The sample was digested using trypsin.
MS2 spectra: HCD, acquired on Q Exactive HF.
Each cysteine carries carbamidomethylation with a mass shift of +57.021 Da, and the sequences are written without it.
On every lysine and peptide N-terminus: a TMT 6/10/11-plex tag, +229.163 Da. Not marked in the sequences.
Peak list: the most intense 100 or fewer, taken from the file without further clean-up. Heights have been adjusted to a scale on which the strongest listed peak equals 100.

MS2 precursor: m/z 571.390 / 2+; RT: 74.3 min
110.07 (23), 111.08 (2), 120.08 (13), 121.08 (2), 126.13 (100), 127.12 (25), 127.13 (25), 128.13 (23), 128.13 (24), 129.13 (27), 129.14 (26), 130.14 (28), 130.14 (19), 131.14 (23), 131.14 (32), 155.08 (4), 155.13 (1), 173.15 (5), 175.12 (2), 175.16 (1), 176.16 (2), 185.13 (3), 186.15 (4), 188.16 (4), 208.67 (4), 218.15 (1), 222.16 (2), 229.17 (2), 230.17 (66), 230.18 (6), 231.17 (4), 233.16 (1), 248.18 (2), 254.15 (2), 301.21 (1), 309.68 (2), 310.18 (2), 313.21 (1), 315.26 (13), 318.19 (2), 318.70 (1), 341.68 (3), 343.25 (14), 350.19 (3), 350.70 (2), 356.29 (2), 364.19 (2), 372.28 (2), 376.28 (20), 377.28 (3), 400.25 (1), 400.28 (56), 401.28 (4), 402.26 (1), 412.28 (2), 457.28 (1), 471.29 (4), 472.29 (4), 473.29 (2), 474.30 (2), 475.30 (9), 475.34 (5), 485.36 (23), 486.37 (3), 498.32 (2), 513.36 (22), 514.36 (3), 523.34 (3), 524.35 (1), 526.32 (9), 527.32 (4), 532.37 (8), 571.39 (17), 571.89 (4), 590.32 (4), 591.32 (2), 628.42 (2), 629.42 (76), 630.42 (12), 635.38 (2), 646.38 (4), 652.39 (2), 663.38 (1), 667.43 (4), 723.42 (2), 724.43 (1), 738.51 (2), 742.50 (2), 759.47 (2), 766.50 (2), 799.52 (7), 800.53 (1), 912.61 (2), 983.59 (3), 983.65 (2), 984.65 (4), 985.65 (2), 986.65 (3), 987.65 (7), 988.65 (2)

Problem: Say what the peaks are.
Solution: 376.28 = y1, 475.34 = y2, 532.37 = y3, 629.42 = y4, 742.50 = y5, 799.52 = y6, 343.25 = b1, 400.28 = b2, 513.36 = b3, 667.43 = b5, 766.50 = b6, 315.26 = a1, 372.28 = a2, 485.36 = a3, 738.51 = a6, 571.39 = precursor^2+, 155.08 = internal PG, 254.15 = internal PGV, 230.17 = whole tag, 126.13 = tag reporter, 127.12 = tag reporter, 127.13 = tag reporter, 128.13 = tag reporter, 128.13 = tag reporter, 129.13 = tag reporter, 129.14 = tag reporter, 130.14 = tag reporter, 130.14 = tag reporter, 131.14 = tag reporter, 131.14 = tag reporter, 231.17 = whole tag isotope, 377.28 = y1 isotope, 401.28 = b2 isotope, 486.37 = a3 isotope, 514.36 = b3 isotope, 571.89 = precursor^2+ isotope, 630.42 = y4 isotope, 800.53 = y6 isotope

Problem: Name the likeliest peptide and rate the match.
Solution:
* IGIPGVK | 0.99

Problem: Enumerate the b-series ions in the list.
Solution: b1, b2, b3, b5 and b6.

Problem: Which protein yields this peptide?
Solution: Neuroblast differentiation-associated protein AHNAK (AHNAK, Q09666), residues 5241 to 5247.

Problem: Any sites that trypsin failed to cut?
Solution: Missed cleavages: none.

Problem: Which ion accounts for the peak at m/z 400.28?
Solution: It is b2 at m/z 400.28: the first 2 residues (IG), charge 1+.